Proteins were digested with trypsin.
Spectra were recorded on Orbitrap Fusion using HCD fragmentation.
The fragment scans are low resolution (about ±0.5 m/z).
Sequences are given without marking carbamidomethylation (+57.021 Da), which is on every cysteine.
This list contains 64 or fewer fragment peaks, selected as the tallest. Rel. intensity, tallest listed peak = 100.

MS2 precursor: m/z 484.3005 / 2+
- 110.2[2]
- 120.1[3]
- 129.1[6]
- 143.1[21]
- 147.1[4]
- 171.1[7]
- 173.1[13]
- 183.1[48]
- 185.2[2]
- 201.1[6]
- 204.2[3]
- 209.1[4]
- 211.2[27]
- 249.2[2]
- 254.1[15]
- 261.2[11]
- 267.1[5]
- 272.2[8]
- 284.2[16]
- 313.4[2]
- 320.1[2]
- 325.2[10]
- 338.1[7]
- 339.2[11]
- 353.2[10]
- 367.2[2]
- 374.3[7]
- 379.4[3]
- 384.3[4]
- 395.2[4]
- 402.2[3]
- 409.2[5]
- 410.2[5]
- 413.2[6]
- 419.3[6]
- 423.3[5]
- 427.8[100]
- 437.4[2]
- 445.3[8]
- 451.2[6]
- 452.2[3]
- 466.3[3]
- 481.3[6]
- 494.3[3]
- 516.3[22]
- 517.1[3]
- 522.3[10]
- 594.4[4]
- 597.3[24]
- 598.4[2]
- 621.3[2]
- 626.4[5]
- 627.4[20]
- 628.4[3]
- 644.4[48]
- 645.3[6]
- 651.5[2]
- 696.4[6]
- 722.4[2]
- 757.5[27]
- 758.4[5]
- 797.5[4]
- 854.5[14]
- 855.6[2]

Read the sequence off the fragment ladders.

Precursor m/z 484.3005 at 2+ works out to 966.586 Da neutral mass.

The y ions, taken from the C-terminus, build up from water plus a proton (19.018):
y1 147.1: +128.1 = K/Q
y2 204.2: +57.1 = G
y3 261.2: +57.0 = G
y4 374.3: +113.1 = L/I
y5 445.3: +71.0 = A
y6 516.3: +71.0 = A
y7 644.4: +128.1 = K/Q
y8 757.5: +113.1 = L/I
y9 854.5: +97.0 = P
Gap from the last y ion to MH+: 113.1 = L/I

Reading the b ions from the N-terminus, with a proton (1.007) as the start:
b2 211.2: +210.2 = a gap (could be L/I + P, in either order)
b ion 594.4: +383.2 = a stretch that the mass alone does not identify

Assigned peptide IPIQAAIGGK, theoretical mass 966.586 Da. Note that the steps do not separate L from I or K from Q.

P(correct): 99%
Explained peaks: 147.1 -> y1+ | 204.2 -> y2+ | 261.2 -> y3+ | 374.3 -> y4+ | 445.3 -> y5+ | 516.3 -> y6+ | 644.4 -> y7+ | 757.5 -> y8+ | 854.5 -> y9+ | 427.8 -> y9++ | 211.2 -> b2+ | 594.4 -> b6+ | 129.1 -> y1-H2O+ | 626.4 -> y7-H2O+ | 627.4 -> y7-NH3+ | 183.1 -> a2+ | 517.1 -> y6+ isotope | 628.4 -> y7-NH3+ isotope | 645.3 -> y7+ isotope | 758.4 -> y8+ isotope | 855.6 -> y9+ isotope